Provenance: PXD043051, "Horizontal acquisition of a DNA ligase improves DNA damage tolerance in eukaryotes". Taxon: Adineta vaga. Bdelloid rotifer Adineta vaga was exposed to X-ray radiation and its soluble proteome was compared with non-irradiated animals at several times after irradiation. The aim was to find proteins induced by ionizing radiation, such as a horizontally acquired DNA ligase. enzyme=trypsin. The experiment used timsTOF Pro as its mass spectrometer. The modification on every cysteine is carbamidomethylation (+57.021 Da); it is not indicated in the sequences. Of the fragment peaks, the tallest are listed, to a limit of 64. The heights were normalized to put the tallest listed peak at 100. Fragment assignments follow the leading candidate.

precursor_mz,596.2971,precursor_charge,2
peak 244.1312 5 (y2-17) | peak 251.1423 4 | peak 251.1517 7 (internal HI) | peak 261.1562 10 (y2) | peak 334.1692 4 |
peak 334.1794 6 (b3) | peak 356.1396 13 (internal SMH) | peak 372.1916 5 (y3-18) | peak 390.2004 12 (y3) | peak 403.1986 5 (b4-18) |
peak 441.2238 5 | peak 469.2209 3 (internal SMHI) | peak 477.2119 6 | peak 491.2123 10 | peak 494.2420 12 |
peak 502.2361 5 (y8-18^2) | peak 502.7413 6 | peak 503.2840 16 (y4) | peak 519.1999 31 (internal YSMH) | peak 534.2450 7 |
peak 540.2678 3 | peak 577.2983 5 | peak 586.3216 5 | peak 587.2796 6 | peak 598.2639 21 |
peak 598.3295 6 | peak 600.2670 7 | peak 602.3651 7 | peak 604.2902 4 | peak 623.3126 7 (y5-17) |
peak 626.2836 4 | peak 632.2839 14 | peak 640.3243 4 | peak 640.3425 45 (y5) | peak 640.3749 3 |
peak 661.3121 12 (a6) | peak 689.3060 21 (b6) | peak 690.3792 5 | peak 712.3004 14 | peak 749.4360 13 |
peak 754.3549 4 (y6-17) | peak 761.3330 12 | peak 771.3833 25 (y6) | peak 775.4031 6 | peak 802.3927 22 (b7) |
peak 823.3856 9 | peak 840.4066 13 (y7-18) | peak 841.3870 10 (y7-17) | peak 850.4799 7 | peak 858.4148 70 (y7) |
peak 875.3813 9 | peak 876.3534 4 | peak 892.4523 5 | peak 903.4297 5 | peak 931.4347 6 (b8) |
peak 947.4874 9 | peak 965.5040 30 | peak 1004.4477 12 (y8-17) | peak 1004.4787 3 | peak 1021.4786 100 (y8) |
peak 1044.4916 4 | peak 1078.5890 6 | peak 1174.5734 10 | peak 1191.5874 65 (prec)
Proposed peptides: {"GLYSMHIENK": "50%", "GIYSMHIENK": "50%"}
I/L variants: identical fragment masses.